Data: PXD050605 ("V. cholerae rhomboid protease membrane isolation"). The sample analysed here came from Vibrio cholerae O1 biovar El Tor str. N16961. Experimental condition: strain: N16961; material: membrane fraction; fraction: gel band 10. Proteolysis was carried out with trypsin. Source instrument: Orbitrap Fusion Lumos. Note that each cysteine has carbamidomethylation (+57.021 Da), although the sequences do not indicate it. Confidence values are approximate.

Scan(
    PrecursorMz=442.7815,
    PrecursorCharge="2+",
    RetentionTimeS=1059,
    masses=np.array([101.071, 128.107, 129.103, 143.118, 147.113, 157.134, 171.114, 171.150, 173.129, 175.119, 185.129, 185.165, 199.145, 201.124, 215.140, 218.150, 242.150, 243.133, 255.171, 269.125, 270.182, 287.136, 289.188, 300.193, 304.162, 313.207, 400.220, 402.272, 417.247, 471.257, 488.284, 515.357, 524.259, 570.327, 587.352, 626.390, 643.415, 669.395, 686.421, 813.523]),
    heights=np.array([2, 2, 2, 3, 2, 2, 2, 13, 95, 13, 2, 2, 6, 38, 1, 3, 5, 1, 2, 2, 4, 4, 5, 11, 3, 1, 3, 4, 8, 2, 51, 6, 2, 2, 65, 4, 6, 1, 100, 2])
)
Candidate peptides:
* AGLQIIAAK: 99%
PTMs: none; Precursor mass error: -0.7 ppm; Matched intensity: 16%; Backbone bonds with an ion: 7 of 8; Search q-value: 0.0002; Residues the ladder does not order: G2-L3
Peak labels: a2+ at 101.07; y1-H2O+ at 129.10; y1+ at 147.11; y2-NH3+ at 201.12; y2+ at 218.15; b3+ at 242.15; y3+ at 289.19; y4+ at 402.27; y5+ at 515.36; y6-NH3+ at 626.39; y6+ at 643.42; y8+ at 813.52
Likely co-fragmented peptide: SIVVAIER (2+), giving y1+ at 175.12; b3+ at 300.19; y2+ at 304.16; y3+ at 417.25; y4+ at 488.28; y5+ at 587.35; y6+ at 686.42